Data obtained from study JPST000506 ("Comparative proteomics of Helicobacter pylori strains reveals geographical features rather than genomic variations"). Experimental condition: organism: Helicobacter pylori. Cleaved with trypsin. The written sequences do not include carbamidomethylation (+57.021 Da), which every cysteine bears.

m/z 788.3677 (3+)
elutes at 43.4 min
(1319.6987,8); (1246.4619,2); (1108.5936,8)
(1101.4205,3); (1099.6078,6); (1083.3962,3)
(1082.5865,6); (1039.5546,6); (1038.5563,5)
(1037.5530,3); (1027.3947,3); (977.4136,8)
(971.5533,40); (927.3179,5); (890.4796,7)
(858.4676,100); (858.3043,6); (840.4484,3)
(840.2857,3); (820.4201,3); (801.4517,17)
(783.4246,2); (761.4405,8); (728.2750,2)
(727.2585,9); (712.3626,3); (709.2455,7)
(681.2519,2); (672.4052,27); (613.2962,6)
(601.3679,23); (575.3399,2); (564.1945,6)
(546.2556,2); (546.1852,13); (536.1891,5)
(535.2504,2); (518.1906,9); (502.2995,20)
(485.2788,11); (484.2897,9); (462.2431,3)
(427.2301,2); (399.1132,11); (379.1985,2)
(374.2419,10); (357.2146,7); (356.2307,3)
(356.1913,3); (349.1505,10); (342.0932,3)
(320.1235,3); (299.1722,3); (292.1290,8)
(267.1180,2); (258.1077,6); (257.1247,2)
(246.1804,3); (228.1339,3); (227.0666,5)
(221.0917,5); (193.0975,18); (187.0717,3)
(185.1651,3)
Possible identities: {"EDDGFYMSVGYQIGEAVQQVK": "99%"}
Modifications: none
Formula: C104H155N25O36S
Calculated monoisotopic mass: 2362.0787 Da
Intensity explained: 78%
Bonds covered: 14 of 20
Identified fragments: 246.1804 is y2, 374.2419 is y3, 502.2995 is y4, 601.3679 is y5, 672.4052 is y6, 801.4517 is y7, 858.4676 is y8, 971.5533 is y9, 1099.6078 is y10, 1319.6987 is y12, 564.1945 is b5, 727.2585 is b6, 858.3043 is b7, 1101.4205 is b10, 356.2307 is y3-H2O, 357.2146 is y3-NH3, 484.2897 is y4-H2O, 1082.5865 is y10-NH3, 227.0666 is b2-H2O, 342.0932 is b3-H2O, 399.1132 is b4-H2O, 546.1852 is b5-H2O, 709.2455 is b6-H2O, 840.2857 is b7-H2O, 927.3179 is b8-H2O, 187.0717 is int. GE, 193.0975 is int. GY-CO, 221.0917 is int. GY, 228.1339 is int. VQ, 257.1247 is int. QQ, 258.1077 is int. GEA, 292.1290 is int. YQ, 299.1722 is int. QIG, 320.1235 is int. DGF, 349.1505 is int. GYQ, 356.1913 is int. VQQ, 427.2301 is int. AVQQ